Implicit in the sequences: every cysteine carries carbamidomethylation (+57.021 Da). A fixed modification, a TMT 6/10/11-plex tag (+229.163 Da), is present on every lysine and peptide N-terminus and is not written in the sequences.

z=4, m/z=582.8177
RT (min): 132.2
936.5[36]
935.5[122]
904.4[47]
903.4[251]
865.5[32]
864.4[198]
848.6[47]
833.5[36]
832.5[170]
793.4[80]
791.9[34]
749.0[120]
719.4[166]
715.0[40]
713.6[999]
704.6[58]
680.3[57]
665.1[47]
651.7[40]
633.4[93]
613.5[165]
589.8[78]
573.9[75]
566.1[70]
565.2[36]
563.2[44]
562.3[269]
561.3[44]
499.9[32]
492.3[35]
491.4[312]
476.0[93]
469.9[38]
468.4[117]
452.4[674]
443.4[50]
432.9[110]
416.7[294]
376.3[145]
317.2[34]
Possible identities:
- ESDTGLAPPALWDLAADK	secure
Modified residues: only the fixed ones | Chemical formula: C99[13C]8H168N22[15N]2O33 | Theoretical neutral mass: 2327.2415 Da | Backbone bonds with an ion: 10 of 17 | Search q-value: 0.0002
Identified fragments: 317.2 (y4^2); 376.3 (y1); 416.7 (b6^2); 452.4 (b7^2); 491.4 (y2); 492.3 (y2 13C); 561.3 (b3); 562.3 (y3); 563.2 (y3 13C); 633.4 (y4); 665.1 (y10^2); 713.6 (y11^2); 719.4 (b5); 749.0 (y12^2); 791.9 (b13^2); 832.5 (b6); 833.5 (b6 13C); 848.6 (b14^2); 903.4 (b7); 904.4 (b7 13C)

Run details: Sample: Homo sapiens. Recorded for this sample: fraction: 2. The peptides come from proteins digested with trypsin. Measured on Orbitrap Fusion Lumos (CID). Fragment m/z values are accurate only to about 0.5.